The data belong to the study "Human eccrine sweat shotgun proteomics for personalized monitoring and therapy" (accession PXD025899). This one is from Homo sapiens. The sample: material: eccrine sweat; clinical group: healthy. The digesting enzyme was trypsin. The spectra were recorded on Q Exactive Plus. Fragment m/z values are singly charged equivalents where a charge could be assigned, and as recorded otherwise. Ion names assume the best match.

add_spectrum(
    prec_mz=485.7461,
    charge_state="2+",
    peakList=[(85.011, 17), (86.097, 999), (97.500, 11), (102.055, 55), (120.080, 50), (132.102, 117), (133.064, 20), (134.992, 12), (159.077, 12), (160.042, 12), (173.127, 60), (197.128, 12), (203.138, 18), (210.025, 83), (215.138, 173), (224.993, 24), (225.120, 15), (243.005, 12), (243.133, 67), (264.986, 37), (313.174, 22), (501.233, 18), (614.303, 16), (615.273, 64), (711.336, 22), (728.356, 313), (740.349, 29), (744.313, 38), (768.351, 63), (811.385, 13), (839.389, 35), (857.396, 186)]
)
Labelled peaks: no assignments
Peptide call: no peptide assigned